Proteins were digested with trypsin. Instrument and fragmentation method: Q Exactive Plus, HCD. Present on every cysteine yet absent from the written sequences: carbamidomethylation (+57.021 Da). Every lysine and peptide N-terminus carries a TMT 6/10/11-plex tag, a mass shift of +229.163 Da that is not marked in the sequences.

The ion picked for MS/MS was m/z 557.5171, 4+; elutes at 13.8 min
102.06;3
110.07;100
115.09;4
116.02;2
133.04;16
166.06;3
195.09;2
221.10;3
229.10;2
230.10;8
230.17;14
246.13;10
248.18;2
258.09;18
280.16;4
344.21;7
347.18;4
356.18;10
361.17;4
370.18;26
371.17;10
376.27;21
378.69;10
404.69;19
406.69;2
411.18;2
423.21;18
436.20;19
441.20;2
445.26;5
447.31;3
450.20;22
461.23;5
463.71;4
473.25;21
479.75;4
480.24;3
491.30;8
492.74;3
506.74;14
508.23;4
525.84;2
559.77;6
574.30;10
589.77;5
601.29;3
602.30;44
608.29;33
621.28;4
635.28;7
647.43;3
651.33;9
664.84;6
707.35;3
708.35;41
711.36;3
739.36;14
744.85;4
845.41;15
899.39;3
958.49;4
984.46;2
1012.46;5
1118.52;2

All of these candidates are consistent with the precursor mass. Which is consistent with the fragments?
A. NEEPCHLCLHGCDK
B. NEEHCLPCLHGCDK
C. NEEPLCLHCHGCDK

B.

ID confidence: 99%
Assigned peaks: E immonium (102.06), H immonium (110.07), C(cam) immonium (133.04), internal HG (195.09), internal PC-CO (230.10), cleaved tag (230.17), internal PC (258.09), b1 (344.21), b4-H2O²⁺ (361.17), b4²⁺ (370.18), internal CLP (371.17), y1 (376.27), internal HCL (411.18), y5²⁺ (423.21), a2 (445.26), b5²⁺ (450.20), b2 (473.25), y6²⁺ (479.75), y2 (491.30), b6²⁺ (506.74), internal HCLP (508.23), y7²⁺ (559.77), a3 (574.30), b3 (602.30), y8²⁺ (608.29), b8²⁺ (635.28), y3 (651.33), y9²⁺ (664.84), y4 (708.35), a4 (711.36), b4 (739.36), y10²⁺ (744.85), y5 (845.41), b5 (899.39), y6 (958.49), b6 (1012.46), y7 (1118.52)